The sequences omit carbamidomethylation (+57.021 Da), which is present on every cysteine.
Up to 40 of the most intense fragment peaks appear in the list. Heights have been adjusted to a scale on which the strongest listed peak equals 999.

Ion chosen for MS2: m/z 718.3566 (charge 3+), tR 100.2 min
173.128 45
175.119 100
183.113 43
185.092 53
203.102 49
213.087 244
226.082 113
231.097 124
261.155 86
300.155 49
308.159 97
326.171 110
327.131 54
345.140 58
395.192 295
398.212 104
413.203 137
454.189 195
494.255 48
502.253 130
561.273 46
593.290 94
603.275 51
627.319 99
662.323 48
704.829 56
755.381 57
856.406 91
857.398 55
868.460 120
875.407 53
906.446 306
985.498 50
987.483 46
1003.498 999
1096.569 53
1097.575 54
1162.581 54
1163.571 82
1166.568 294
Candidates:
1. ETISVGTEGIYPPFTYHNK [90%]
Modifications: none | Elemental formula: C99H145N23O31 | Backbone bonds with an ion: 8 of 18 | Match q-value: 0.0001 | Stretches of unproven order: E1-T2, I3-I10, P13-F14, N18-K19
Fragment matches: a2 203.10, b2-H2O 213.09, b2 231.10, y2 261.16, EGI internal 300.16, b3-H2O 326.17, GTEG internal 345.14, y3 398.21, b4-H2O 413.20, y8++ 502.25, y4 561.27, y5 662.32, b9-H2O 856.41, y7 906.45, y8-H2O 985.50, y8 1003.50, y9 1166.57

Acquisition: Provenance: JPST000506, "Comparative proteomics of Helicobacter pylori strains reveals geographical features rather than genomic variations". The sample: organism: Helicobacter pylori. The digest was prepared with trypsin.